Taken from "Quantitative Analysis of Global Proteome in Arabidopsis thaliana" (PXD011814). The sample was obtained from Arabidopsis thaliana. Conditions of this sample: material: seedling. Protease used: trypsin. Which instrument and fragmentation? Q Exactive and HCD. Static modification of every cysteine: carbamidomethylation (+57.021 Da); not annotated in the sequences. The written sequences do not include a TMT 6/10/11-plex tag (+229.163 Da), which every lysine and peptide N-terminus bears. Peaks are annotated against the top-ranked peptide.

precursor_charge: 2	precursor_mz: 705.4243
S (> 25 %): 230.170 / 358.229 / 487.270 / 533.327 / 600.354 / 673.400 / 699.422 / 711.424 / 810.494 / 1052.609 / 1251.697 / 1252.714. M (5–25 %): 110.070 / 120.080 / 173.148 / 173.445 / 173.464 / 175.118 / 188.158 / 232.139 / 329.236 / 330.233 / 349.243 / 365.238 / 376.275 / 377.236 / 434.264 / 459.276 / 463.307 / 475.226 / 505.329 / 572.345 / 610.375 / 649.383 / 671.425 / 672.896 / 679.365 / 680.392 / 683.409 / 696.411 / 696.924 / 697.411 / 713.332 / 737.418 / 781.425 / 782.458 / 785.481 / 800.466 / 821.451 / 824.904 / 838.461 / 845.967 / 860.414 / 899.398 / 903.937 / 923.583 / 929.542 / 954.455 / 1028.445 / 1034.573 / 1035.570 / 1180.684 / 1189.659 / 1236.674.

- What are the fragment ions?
  120.080 -> immonium F, 230.170 -> tag ion, 330.233 -> a1, 358.229 -> b1, 376.275 -> y1, 459.276 -> a2, 463.307 -> y2, 487.270 -> b2, 600.354 -> b3, 610.375 -> y3, 671.425 -> a4, 696.411 -> precursor-H2O 2+, 699.422 -> b4, 711.424 -> y4, 782.458 -> b5-H2O, 800.466 -> b5, 810.494 -> y5, 923.583 -> y6, 1034.573 -> b7, 1052.609 -> y7

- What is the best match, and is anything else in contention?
  QELVTFSK 99%

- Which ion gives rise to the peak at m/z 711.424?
  m/z 711.424 represents y4, namely the last 4 residues (TFSK), charge 1+.